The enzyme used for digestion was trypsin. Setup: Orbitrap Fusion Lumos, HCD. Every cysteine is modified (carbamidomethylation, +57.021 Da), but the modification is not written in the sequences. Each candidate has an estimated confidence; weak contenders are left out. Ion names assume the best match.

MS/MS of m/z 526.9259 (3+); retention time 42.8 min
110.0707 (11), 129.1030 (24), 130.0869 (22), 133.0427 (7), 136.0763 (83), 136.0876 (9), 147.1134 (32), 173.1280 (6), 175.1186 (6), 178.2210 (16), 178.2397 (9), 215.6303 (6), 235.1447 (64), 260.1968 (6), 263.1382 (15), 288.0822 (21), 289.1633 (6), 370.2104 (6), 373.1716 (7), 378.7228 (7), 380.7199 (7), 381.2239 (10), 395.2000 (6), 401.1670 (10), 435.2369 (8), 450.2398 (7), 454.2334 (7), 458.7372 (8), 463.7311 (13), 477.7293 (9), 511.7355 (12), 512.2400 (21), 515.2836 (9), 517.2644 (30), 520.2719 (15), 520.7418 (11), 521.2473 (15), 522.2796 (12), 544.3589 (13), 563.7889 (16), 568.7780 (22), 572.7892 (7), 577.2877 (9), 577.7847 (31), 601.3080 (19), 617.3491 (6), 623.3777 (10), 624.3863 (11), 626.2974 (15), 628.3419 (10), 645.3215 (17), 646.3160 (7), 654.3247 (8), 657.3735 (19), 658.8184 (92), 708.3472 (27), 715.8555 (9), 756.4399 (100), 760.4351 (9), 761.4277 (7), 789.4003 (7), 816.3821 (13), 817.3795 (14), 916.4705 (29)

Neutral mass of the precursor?
1577.756 Da = 3 × (m/z − 1.00728).

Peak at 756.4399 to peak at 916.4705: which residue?
Here the gap is 160.0306, a match for cysteine (C) with carbamidomethylation with its residue mass of 160.0306.

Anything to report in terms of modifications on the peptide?
No modifications to list.

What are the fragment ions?
147.1134: y1
544.3589: y4
756.4399: y6
378.7228: y6^2
916.4705: y7
458.7372: y7^2
515.2836: y8^2
572.7892: y9^2
601.3080: y10^2
658.8184: y11^2
708.3472: y12^2
263.1382: b2
129.1030: y1-H2O
130.0869: y1-NH3
370.2104: y6-NH3^2
563.7889: y9-H2O^2
235.1447: a2
521.2473: prec-NH3^3
288.0822: int. DGD
401.1670: int. DGDL
454.2334: int. PDQI
133.0427: immonium C(cam)
136.0763: immonium Y

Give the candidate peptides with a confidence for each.
  YVDGDLCPDQIRK, probability 99%

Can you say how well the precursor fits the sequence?
Expected m/z 526.9242; deviation +3.2 ppm.

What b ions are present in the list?
b2.

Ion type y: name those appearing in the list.
y1, y4, y6, y7, y8, y9, y10, y11 and y12.